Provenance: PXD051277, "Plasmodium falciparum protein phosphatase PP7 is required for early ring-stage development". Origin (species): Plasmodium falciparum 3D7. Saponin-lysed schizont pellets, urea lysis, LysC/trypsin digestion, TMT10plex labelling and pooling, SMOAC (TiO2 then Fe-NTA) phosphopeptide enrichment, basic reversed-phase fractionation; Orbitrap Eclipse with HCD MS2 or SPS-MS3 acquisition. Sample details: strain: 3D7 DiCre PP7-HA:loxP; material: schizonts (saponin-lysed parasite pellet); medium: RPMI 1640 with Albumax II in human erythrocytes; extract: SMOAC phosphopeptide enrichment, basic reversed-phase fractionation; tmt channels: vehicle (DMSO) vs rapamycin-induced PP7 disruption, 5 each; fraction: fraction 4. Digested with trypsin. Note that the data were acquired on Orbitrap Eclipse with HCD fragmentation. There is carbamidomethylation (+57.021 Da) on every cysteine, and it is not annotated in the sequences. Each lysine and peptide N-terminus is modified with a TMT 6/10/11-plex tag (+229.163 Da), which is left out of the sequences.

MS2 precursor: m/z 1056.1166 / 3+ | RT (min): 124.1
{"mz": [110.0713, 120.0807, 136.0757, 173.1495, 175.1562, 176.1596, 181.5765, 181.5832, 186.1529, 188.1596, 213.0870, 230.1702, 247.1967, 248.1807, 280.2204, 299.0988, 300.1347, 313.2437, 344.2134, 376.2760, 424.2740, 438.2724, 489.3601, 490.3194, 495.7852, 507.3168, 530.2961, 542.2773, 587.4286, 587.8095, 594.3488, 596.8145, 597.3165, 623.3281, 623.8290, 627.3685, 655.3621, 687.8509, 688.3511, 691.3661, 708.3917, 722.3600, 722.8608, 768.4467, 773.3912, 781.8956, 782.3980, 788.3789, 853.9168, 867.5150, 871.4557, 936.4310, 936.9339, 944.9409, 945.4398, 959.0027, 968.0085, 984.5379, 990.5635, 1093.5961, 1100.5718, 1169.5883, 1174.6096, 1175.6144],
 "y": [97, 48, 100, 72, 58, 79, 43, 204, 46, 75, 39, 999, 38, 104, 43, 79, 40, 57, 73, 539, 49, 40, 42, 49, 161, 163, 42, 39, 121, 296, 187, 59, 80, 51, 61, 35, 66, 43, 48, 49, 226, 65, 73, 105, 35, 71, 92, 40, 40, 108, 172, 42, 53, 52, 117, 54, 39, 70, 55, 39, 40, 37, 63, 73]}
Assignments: none made
Hits: no confident match